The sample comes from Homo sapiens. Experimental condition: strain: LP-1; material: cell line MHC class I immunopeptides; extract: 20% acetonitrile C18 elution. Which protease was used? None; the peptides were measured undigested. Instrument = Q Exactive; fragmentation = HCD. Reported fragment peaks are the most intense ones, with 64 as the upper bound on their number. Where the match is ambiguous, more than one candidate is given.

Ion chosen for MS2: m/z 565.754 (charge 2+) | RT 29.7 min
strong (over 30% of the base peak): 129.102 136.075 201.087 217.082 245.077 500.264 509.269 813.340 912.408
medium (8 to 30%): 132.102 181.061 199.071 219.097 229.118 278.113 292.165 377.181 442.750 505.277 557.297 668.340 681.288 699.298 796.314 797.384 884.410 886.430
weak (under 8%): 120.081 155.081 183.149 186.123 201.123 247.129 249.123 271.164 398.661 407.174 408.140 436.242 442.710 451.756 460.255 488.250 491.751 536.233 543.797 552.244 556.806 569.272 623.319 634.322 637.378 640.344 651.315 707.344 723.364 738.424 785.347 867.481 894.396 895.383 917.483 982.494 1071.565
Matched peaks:
immonium Y: 136.08
y2-H2O: 201.09
int VE-CO: 201.12
a2: 217.08
y2: 219.10
int VE: 229.12
b2: 245.08
int YN: 278.11
int YK: 292.17
int YNV: 377.18
b6-NH3++: 398.66
b6++: 407.17
b3: 408.14
int KYNV: 505.28
b4: 536.23
int YKYN: 569.27
b5-H2O: 681.29
b5: 699.30
y6: 723.36
a6: 785.35
b6-NH3: 796.31
b6: 813.34
a7: 884.41
y7: 886.43
b7-H2O: 894.40
b7-NH3: 895.38
b7: 912.41
Sequence: DEYKYNVEA
Reliability: 0.99
Elemental formula: C50H71N11O19 | Share of listed intensity explained: 54% | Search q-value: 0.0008 | Source protein: CCR4-NOT transcription complex subunit 1 (CNOT1, A5YKK6) | Protein positions: 1719-1727